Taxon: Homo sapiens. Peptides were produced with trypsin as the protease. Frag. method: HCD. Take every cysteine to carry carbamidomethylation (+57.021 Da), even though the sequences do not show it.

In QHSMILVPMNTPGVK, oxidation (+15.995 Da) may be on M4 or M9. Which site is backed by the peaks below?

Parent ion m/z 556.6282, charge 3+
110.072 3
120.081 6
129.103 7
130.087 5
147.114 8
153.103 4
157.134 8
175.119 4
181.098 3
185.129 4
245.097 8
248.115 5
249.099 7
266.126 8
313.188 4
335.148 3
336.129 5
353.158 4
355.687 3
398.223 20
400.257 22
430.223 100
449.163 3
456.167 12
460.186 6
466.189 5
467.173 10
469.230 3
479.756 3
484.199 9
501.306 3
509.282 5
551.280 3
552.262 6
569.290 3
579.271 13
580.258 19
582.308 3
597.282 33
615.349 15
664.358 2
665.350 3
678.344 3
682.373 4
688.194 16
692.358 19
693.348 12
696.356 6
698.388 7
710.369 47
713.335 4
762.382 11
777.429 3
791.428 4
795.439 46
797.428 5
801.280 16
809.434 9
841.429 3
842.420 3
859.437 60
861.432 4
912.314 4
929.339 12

Putting the modification on M9 matches y8(2+) at 430.223, b6 at 710.369 and y8 at 859.437; putting it on M4 does not. Site assignment: M9 (QHSMILVPM(ox)NTPGVK).

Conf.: 0.99
Labelled peaks:
110.07  imm(H)
129.10  y1-H2O
130.09  y1-NH3
147.11  y1
245.10  int(PM(ox))
248.12  b2-H2O
249.10  b2-NH3
266.13  b2
335.15  b3-H2O
336.13  b3-NH3
353.16  b3
355.69  b6(2+)
398.22  y8-CH4SO(2+)
400.26  y4
430.22  y8(2+)
460.19  int(PM(ox)NT)
466.19  b4-H2O
467.17  b4-NH3
479.76  y9(2+)
484.20  b4
501.31  y5
569.29  a5
579.27  b5-H2O
580.26  b5-NH3
597.28  b5
615.35  y6
682.37  a6
692.36  b6-H2O
693.35  b6-NH3
698.39  y7-CH4SO
710.37  b6
762.38  y7
791.43  b7-H2O
795.44  y8-CH4SO
809.43  b7
841.43  y8-H2O
842.42  y8-NH3
859.44  y8